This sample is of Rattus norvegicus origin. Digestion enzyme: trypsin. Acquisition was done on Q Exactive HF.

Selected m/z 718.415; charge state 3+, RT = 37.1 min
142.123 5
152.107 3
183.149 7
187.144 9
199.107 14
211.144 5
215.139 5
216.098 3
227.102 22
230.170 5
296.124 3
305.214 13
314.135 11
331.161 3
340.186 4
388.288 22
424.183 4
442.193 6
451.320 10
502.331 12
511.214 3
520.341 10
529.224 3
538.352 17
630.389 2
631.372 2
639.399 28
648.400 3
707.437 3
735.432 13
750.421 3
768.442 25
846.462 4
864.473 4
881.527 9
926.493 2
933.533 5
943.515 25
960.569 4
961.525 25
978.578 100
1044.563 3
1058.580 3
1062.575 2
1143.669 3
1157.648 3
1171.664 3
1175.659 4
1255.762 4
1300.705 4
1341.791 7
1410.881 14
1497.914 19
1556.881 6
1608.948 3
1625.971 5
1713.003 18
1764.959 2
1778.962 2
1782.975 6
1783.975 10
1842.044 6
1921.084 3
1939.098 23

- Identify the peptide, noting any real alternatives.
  {"LTPESQSK(+304.21)PLETSK(+304.21)": "firm"}

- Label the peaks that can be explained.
  * 183.149 = int PL-CO
* 187.144 = a2+
* 199.107 = int TP
* 211.144 = int PL
* 215.139 = b2+
* 216.098 = int SQ
* 227.102 = int PE
* 296.124 = int PES-H2O
* 305.214 = whole tag
* 314.135 = int PES
* 340.186 = int PLE
* 442.193 = int PESQ
* 451.320 = y1+
* 520.341 = y2-H2O+
* 529.224 = int PESQS
* 538.352 = y2+
* 630.389 = int QSK(+304.21)-H2O
* 639.399 = y3+
* 648.400 = int QSK(+304.21)
* 735.432 = int SQSK(+304.21)
* 768.442 = y4+
* 881.527 = y5+
* 960.569 = y6-H2O+
* 961.525 = int PESQSK(+304.21)
* 978.578 = y6+
* 1157.648 = b8-H2O+
* 1175.659 = b8+
* 1410.881 = y7+
* 1497.914 = y8+
* 1608.948 = y9-NH3+
* 1625.971 = y9+
* 1713.003 = y10+
* 1842.044 = y11+
* 1921.084 = y12-H2O+
* 1939.098 = y12+

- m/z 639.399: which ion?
  m/z 639.399 represents y3+, namely the last 3 residues (TSK), charge 1+.

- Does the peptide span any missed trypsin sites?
  Missed cleavages: none.